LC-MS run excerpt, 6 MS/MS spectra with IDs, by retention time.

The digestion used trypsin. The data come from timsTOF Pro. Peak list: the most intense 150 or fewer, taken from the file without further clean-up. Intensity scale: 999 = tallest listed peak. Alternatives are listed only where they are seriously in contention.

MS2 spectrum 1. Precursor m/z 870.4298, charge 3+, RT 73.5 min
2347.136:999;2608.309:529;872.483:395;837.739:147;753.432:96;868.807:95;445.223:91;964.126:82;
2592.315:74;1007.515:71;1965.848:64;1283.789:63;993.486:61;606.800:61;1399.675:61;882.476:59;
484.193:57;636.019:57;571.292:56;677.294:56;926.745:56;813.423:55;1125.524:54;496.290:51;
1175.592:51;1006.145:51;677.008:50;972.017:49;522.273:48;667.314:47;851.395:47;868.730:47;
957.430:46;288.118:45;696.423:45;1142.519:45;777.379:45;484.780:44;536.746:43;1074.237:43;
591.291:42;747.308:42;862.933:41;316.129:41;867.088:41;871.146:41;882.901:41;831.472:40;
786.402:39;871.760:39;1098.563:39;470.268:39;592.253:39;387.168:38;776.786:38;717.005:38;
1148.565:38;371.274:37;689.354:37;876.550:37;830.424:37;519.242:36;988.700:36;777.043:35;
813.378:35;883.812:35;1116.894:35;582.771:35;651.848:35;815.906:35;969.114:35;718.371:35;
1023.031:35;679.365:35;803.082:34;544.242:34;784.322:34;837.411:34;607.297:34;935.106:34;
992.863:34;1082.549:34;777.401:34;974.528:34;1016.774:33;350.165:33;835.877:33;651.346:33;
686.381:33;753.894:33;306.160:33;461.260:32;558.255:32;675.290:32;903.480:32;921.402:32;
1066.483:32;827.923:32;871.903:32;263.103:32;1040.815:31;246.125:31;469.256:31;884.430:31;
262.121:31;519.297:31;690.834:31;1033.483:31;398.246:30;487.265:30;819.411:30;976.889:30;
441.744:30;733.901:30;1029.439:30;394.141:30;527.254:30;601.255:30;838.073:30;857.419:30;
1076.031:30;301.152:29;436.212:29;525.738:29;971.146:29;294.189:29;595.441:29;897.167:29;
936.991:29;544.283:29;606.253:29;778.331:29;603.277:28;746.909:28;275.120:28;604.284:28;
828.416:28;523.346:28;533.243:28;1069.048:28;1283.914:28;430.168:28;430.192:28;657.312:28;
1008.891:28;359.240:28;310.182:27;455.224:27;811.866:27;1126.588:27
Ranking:
#1 VYPTYDFAC[Carbamidomethyl]PIVDSVEGVTHALR, probability 0.90
Elemental formula: C118H177N29O36S
Fragment assignments:
* 359.240 = y3
* 441.744 = y8^2
* 496.290 = y4
* 696.423 = y6
* 746.909 = y14^2
* 753.432 = y7
* 882.476 = y8
* 957.430 = b8
* 993.486 = y18^2
* 1125.524 = y20^2
* 2347.136 = y21

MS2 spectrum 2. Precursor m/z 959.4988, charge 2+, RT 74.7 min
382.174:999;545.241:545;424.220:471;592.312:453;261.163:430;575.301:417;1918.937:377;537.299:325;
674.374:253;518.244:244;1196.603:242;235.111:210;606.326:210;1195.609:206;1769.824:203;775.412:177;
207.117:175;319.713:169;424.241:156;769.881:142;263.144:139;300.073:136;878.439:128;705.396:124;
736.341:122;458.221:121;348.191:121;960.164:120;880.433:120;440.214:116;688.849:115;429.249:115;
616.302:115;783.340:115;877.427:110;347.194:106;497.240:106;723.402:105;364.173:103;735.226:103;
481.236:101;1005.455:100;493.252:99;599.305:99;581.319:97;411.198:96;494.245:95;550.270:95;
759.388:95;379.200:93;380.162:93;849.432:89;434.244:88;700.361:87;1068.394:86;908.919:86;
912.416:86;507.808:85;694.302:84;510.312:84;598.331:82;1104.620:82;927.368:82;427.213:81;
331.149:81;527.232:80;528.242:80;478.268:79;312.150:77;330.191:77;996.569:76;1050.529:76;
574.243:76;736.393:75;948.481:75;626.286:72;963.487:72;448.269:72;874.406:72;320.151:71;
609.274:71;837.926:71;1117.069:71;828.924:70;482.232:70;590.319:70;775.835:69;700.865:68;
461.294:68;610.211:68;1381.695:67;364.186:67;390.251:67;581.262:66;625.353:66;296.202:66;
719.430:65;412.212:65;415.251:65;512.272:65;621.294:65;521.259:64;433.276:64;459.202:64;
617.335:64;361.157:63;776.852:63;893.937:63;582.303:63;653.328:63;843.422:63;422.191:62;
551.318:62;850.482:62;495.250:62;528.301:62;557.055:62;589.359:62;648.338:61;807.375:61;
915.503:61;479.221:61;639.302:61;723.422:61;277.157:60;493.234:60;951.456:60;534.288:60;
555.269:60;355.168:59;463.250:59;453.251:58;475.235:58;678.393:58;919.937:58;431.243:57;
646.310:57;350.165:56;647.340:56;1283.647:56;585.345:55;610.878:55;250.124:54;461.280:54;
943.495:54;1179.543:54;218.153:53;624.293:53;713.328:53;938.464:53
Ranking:
#1 LFYLSVPAFAYADIAEK, probability 0.90
Elemental formula: C94H136N18O25
Fragment assignments:
* 261.163 = b2
* 347.194 = y3
* 424.220 = b3
* 537.299 = b4
* 575.301 = y5
* 606.326 = b5-H2O
* 705.396 = b6-H2O
* 723.402 = b6
* 880.433 = y8
* 893.937 = y16-H2O^2
* 1195.609 = y11
* 1196.603 = y11 13C
* 1381.695 = y13

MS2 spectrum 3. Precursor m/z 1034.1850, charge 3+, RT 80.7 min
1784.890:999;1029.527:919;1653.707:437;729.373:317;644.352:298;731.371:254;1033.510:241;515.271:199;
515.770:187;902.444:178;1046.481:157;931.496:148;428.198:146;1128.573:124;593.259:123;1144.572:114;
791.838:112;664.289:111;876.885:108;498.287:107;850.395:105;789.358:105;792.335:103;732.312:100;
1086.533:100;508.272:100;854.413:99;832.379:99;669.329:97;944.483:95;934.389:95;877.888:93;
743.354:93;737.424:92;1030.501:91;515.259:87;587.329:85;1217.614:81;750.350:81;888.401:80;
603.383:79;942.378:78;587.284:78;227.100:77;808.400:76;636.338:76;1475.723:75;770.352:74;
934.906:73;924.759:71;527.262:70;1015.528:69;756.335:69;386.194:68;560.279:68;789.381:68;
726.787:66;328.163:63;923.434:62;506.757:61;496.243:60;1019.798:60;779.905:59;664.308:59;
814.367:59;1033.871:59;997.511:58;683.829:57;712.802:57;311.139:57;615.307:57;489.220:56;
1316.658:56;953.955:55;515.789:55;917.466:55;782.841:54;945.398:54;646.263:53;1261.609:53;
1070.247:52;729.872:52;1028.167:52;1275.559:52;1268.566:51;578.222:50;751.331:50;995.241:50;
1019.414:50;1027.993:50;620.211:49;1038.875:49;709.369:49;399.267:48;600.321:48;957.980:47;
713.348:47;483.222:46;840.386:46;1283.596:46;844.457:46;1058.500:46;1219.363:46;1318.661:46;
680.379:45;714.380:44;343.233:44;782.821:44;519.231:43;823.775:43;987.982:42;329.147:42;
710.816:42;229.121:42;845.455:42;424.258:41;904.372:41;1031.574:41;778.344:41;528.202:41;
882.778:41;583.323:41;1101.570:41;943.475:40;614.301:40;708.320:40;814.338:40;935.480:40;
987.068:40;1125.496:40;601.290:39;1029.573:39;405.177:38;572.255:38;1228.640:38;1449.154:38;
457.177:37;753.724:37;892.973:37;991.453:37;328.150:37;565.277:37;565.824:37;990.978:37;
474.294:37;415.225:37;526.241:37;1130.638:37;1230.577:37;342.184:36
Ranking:
#1 MGVEAVMALLEATPETPAC[Carbamidomethyl]VVSLSGNQAVR, probability 0.90
Elemental formula: C131H222N36O44S3
Fragment assignments:
* 328.150 = TPE internal
* 428.198 = PAC[Carbamidomethyl]V internal
* 515.789 = y10^2
* 527.262 = PAC[Carbamidomethyl]VV internal
* 587.284 = b6
* 587.329 = y5
* 636.338 = y12-H2O^2
* 644.352 = y6
* 729.373 = y14^2
* 729.872 = y14^2 13C
* 731.371 = y7
* 779.905 = y15^2
* 789.358 = b8
* 844.457 = y8
* 845.455 = y8 13C
* 902.444 = b9
* 931.496 = y9
* 943.475 = y18^2
* 997.511 = b10-H2O
* 1015.528 = b10
* 1028.167 = precursor-H2O^3
* 1144.572 = b11
* 1316.658 = b13
* 1784.890 = y17

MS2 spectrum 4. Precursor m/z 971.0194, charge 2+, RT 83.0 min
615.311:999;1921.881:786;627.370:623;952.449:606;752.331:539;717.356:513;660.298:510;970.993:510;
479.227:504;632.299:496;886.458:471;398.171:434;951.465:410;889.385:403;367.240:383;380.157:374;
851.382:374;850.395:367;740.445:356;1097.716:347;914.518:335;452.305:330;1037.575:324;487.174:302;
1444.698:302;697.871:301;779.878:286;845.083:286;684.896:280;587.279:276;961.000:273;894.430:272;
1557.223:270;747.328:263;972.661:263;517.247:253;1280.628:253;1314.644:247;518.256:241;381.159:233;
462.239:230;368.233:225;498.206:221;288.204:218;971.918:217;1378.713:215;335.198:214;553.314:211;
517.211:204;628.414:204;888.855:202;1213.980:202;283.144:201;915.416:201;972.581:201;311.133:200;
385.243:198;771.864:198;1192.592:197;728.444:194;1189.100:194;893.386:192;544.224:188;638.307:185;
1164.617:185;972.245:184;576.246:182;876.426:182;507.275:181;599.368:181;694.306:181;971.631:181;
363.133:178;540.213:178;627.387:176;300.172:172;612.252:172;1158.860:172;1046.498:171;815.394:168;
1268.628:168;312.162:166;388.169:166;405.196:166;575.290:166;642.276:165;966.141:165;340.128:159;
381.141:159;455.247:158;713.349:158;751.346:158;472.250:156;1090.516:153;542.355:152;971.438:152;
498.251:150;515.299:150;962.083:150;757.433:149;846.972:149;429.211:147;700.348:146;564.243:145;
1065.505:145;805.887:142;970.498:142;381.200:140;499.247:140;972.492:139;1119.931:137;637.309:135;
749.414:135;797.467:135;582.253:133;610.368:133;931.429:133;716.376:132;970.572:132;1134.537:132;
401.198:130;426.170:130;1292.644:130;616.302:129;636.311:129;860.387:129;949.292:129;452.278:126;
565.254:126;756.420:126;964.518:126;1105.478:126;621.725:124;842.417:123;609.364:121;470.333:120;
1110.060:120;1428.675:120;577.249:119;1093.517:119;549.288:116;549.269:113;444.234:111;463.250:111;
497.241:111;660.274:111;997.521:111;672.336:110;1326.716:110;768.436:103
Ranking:
#1 GLTLIEIWEGLTPDDIR, probability 0.90
Elemental formula: C88H141N21O28
Fragment assignments:
* 288.204 = y2
* 367.240 = b4-H2O
* 385.243 = b4
* 499.247 = y9-H2O^2
* 609.364 = b6-H2O
* 615.311 = y5
* 627.370 = b6
* 713.349 = y12-H2O^2
* 740.445 = b7
* 886.458 = y8
* 1037.575 = b9-H2O
* 1314.644 = y11
* 1326.716 = b12

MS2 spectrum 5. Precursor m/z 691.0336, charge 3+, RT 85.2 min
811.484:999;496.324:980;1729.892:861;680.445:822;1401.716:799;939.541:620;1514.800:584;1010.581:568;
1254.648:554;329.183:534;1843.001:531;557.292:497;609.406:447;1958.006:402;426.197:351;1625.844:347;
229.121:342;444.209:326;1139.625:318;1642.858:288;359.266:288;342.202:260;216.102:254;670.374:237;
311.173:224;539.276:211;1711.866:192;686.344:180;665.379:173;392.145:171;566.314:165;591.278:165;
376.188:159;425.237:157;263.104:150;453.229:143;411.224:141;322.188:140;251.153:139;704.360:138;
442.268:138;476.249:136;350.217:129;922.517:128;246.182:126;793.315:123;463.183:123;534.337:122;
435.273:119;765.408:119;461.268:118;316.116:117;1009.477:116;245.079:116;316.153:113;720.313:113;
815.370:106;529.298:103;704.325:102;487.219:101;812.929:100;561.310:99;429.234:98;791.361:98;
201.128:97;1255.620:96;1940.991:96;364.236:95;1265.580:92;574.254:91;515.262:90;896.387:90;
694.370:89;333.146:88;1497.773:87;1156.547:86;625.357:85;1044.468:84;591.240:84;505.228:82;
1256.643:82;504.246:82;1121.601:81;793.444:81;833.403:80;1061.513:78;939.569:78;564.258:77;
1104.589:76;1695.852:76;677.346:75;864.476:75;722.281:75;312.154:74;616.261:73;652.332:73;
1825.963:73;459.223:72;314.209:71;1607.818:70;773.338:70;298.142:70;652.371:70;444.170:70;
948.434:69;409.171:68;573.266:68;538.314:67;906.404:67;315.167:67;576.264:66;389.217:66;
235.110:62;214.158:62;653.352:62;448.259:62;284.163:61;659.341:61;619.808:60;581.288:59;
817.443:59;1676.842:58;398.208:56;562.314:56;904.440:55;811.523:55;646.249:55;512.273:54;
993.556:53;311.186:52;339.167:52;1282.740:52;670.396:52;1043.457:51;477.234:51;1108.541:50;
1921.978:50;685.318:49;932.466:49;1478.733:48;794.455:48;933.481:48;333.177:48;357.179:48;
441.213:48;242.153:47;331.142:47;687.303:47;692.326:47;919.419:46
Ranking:
#1 LDSLLAGEVRDTLNQLEGK, probability 0.90
Elemental formula: C88H151N25O32
Fragment assignments:
* 229.121 = b2
* 298.142 = b3-H2O
* 311.173 = TLN-H2O internal
* 314.209 = SLL internal
* 315.167 = y3-H2O
* 316.153 = b3
* 329.183 = TLN internal
* 333.177 = y3
* 411.224 = b4-H2O
* 429.234 = b4
* 444.209 = DTLN internal
* 557.292 = y5-NH3
* 652.371 = b7-H2O
* 670.374 = b7
* 765.408 = y14^2
* 812.929 = y15-H2O^2
* 1401.716 = y12
* 1497.773 = b14
* 1607.818 = b15-H2O
* 1625.844 = b15
* 1642.858 = y15
* 1825.963 = y17-NH3
* 1843.001 = y17
* 1940.991 = y18-NH3
* 1958.006 = y18

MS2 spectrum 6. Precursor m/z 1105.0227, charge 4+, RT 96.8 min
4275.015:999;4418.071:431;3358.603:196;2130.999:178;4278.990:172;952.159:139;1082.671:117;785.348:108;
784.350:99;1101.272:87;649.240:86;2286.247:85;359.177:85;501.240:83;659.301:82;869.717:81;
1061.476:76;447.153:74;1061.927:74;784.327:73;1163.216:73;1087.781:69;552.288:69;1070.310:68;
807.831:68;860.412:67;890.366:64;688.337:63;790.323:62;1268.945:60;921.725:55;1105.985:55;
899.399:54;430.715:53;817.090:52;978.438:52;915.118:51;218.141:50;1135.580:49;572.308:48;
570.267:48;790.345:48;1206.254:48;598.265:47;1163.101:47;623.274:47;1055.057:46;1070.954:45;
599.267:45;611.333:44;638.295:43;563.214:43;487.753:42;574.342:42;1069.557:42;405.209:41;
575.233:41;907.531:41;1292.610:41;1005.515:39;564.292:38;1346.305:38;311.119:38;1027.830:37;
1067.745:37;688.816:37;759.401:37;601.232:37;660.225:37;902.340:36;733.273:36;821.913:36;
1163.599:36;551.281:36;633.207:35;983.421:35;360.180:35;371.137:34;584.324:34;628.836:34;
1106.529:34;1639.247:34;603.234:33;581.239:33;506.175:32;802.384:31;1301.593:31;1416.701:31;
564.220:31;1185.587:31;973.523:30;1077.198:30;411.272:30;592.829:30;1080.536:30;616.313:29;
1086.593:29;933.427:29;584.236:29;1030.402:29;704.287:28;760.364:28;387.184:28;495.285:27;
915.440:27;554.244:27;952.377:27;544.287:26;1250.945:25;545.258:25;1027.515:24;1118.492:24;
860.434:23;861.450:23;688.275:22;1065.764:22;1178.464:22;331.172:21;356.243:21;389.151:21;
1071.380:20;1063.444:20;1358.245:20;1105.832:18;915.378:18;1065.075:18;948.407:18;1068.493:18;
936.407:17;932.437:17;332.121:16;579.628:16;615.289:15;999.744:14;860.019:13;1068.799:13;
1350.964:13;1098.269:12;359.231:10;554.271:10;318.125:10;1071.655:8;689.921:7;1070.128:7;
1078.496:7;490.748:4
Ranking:
#1 AAPFNNWMEGAMEDLQDMFIVHNIEEIQGLITAHEQFK, probability 0.90
Elemental formula: C197H294N50O60S3
Fragment assignments:
* 405.209 = y3-NH3
* 430.715 = y7^2
* 447.153 = AMED internal
* 501.240 = b5
* 551.281 = y4
* 572.308 = y10^2
* 598.265 = b6-NH3
* 615.289 = b6
* 688.337 = y5
* 784.350 = b7-NH3
* 821.913 = y14^2
* 860.412 = y7
* 915.378 = b8-NH3
* 973.523 = y8
* 1069.557 = y9-NH3
* 1086.593 = y9
* 1206.254 = y31^3
* 4275.015 = y36